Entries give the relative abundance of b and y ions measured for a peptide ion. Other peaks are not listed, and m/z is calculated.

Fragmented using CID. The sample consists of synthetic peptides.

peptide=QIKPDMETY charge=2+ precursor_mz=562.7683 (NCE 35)
472.231,1000 [b8++]
283.129,727 [y2+]
182.081,545 [y1+]
842.408,545 [b7+]
943.455,455 [b8+]
755.292,273 [y6+]
883.387,273 [y7+]
412.171,182 [y3+]
242.150,91 [b2+]

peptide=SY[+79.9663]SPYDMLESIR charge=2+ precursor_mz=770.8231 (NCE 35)
1123.545,1000 [y9+]
418.101,480 [b3+]
1210.577,470 [y10+]
863.429,430 [y7+]
748.402,360 [y6+]
617.362,330 [y5+]
504.278,320 [y4+]
331.069,300 [b2+]
605.792,250 [y10++]
375.235,190 [y3+]
678.217,170 [b5+]
1037.369,150 [b8+]
1166.411,150 [b9+]
924.284,140 [b7+]
793.244,100 [b6+]
1026.492,70 [y8+]
727.307,60 [y11++]
1366.527,60 [b11+]
288.203,30 [y2+]
562.276,30 [y9++]
1253.443,30 [b10+]
515.154,20 [b4+]
513.750,10 [y8++]

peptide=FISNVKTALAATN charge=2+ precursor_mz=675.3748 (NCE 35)
609.348,1000 [b12++]
1116.641,680 [b11+]
1045.604,520 [b10+]
974.567,480 [b9+]
561.303,400 [b5+]
789.446,350 [y8+]
558.824,320 [b11++]
1089.590,290 [y11+]
861.483,250 [b8+]
790.446,240 [b7+]
661.352,220 [y7+]
234.108,210 [y2+]
601.841,190 [y12++]
560.304,140 [y6+]
305.146,130 [y3+]
376.183,130 [y4+]
489.267,130 [y5+]
545.299,120 [y11++]
261.160,90 [b2+]
523.306,90 [b10++]
888.515,90 [y9+]
1217.689,90 [b12+]
1002.558,60 [y10+]
462.235,50 [b4+]
501.783,50 [y10++]
689.398,50 [b6+]
431.245,30 [b8++]
487.787,30 [b9++]
348.192,20 [b3+]
395.227,20 [y8++]
395.727,20 [b7++]
444.761,20 [y9++]
345.203,10 [b6++]
1202.674,10 [y12+]

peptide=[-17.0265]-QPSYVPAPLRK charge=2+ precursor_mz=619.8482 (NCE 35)
681.441,1000 [y6+]
459.187,310 [b4+]
558.256,120 [b5+]
513.351,110 [y4+]
780.509,80 [y7+]
296.124,40 [b3+]
584.388,30 [y5+]
341.224,20 [y6++]
515.806,20 [y9++]
390.758,10 [y7++]
655.309,10 [b6+]
1092.584,10 [b10+]

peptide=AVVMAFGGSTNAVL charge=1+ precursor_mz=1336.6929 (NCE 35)
1205.598,1000 [b13+]
1106.530,700 [b12+]
1035.493,130 [b11+]
936.479,110 [y10+]
865.441,60 [y9+]
1067.519,60 [y11+]
733.370,50 [b8+]
718.373,40 [y8+]
820.402,40 [b9+]
1166.587,30 [y12+]
619.327,20 [b6+]
676.349,20 [b7+]
921.450,20 [b10+]

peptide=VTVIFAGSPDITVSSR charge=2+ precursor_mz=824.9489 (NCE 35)
874.463,1000 [y8+]
724.891,730 [y14++]
775.435,400 [b8+]
1018.516,340 [y10+]
549.299,180 [y5+]
560.344,150 [b5+]
631.381,130 [b6+]
961.495,130 [y9+]
1236.622,130 [y12+]
777.410,110 [y7+]
1100.599,100 [b11+]
675.357,90 [y13++]
1089.553,80 [y11+]
413.276,50 [b4+]
1300.715,50 [b13+]
349.183,40 [y3+]
618.815,40 [y12++]
987.515,40 [b10+]
1474.779,40 [b15+]
448.251,30 [y4+]
872.488,30 [b9+]
545.280,20 [y11++]
662.383,20 [y6+]
688.403,20 [b7+]
1201.646,20 [b12+]
1387.747,20 [b14+]
262.151,10 [y2+]
300.192,10 [b3+]

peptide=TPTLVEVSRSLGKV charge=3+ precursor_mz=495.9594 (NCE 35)
537.319,1000 [y10++]
644.385,782 [y12++]
593.861,475 [y11++]
487.785,192 [y9++]
692.912,192 [y13++]
199.108,180 [b2+]
684.896,154 [b13++]
423.264,103 [y8++]
413.239,51 [b4+]
330.214,38 [y6++]
373.730,38 [y7++]
620.848,38 [b12++]
641.350,38 [b6+]
300.155,26 [b3+]
303.203,26 [y3+]
503.319,26 [y5+]
512.308,26 [b5+]
535.796,26 [b10++]
746.452,26 [y7+]
845.520,26 [y8+]
974.563,26 [y9+]
246.181,13 [y2+]
416.287,13 [y4+]